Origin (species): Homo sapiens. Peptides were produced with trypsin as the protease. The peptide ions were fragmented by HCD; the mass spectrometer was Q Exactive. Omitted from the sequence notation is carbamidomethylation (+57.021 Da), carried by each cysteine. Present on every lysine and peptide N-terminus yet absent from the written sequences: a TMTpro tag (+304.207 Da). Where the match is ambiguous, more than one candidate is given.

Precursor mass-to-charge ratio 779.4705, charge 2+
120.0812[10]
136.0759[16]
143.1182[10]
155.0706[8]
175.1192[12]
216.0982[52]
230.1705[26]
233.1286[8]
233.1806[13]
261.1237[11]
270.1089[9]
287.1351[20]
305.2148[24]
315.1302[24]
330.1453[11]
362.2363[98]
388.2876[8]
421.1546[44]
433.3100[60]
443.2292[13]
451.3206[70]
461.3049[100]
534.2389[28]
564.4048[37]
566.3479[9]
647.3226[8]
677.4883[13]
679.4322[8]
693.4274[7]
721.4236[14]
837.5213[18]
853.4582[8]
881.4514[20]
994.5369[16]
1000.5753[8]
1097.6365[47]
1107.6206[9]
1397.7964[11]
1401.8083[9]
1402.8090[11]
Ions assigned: y1 = 451.3206, y2 = 564.4048, y3 = 677.4883, y4 = 837.5213, y5 = 1000.5753, y6 = 1097.6365, b1 = 362.2363, b2 = 461.3049, b4 = 721.4236, b5 = 881.4514, b6 = 994.5369, b7 = 1107.6206, a2 = 433.3100, a4 = 693.4274, a5 = 853.4582, internal-PY-CO = 233.1286, internal-PY = 261.1237, internal-PYC = 421.1546, internal-PYCI = 534.2389, internal-PYCII = 647.3226, imm(Y) = 136.0759, whole tag = 305.2148
Peptide: GVPYCIIK
Estimated probability: 0.99
PTMs: only the fixed ones | Chemical formula: C60[13C]14H122N12[15N]4O17S | Theoretical neutral mass: 1556.9246 Da | Precursor mass error: +1.2 ppm | Explained intensity: 71% | Bond coverage: 7 of 7 | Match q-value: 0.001 | Protein match: Large ribosomal subunit protein eL8 (RPL7A, P62424) | Residues: 178-185 | Termini: one end was not made by the enzyme | Order taken from the database: none